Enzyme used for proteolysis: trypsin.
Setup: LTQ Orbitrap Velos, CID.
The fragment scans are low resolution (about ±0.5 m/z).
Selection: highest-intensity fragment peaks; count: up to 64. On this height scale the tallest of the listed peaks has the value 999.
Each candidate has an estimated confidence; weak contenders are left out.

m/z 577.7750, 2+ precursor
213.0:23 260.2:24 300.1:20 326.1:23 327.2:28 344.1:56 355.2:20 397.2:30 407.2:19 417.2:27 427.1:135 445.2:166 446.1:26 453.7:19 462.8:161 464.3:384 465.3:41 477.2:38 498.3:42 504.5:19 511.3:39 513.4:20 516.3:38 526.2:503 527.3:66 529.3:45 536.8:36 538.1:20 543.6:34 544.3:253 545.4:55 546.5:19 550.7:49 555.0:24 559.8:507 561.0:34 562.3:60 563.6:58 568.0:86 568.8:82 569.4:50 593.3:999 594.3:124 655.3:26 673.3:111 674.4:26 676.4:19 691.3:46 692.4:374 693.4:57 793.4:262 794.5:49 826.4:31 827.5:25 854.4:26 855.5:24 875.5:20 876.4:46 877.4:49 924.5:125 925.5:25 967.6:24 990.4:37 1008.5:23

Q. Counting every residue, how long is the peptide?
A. It contains 10 residues.

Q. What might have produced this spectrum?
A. ETMTVEGM[Oxidation]IK
Posterior probability: 0.99

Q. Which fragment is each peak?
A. 213.0 [b2-H2O], 260.2 [y2], 344.1 [b3-H2O], 397.2 [y7++], 407.2 [y3], 445.2 [b4-H2O], 446.1 [b4-H2O isotope], 462.8 [y8++], 464.3 [y4], 465.3 [y4 isotope], 513.4 [y9++], 544.3 [b5-H2O], 545.4 [b5-H2O isotope], 562.3 [b5], 568.8 [prec-H2O++], 593.3 [y5], 594.3 [y5 isotope], 673.3 [b6-H2O], 691.3 [b6], 692.4 [y6], 693.4 [y6 isotope], 793.4 [y7], 794.5 [y7 isotope], 877.4 [b8-H2O], 924.5 [y8], 925.5 [y8 isotope], 990.4 [b9-H2O]

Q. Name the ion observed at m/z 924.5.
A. m/z 924.5 corresponds to y8, i.e. the last 8 residues (MTVEGMIK), charge 1+.

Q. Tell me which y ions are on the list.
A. y2, y3, y4, y5, y6, y7, y8 and y9.

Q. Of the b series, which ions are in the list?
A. b5 and b6.